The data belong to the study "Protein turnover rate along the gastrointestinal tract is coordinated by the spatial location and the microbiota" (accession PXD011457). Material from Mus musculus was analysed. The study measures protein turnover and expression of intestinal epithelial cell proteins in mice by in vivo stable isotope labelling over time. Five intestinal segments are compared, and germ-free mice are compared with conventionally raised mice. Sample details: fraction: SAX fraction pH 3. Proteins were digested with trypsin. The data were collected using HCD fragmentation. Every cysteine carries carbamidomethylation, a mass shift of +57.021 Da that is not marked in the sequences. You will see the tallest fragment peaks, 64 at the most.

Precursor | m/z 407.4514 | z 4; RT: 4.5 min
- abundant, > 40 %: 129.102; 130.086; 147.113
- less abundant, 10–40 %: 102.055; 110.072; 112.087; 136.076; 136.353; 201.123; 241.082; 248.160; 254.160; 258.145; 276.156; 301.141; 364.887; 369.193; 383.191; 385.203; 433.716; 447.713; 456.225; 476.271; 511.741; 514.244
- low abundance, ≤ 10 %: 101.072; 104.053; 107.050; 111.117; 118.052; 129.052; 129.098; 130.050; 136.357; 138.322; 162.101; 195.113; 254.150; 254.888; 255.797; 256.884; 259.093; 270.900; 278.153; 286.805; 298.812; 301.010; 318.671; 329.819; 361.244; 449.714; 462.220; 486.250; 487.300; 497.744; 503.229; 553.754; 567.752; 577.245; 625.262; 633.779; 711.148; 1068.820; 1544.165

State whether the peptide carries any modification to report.
No modification to report.

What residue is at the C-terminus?
Lysine, written K.

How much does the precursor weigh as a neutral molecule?
Evaluating 4 × (m/z − 1.00728) gives 1625.776 Da.

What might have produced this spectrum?
RGHREEEQEDLTK
Confidence: 99%

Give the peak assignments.
y1 = 147.113; y2 = 248.160; y3 = 361.244; y4 = 476.271; b4^2 = 254.150; b5^2 = 318.671; b6^2 = 383.191; b6^3 = 255.797; b7^2 = 447.713; b7^3 = 298.812; b8^2 = 511.741; b10^2 = 633.779; y1-H2O = 129.102; y1-NH3 = 130.086; b8-NH3^2 = 503.229; b9-NH3^2 = 567.752; b10-NH3^2 = 625.262; Q immonium = 101.072; E immonium = 102.055; H immonium = 110.072; R-NH3 immonium = 112.087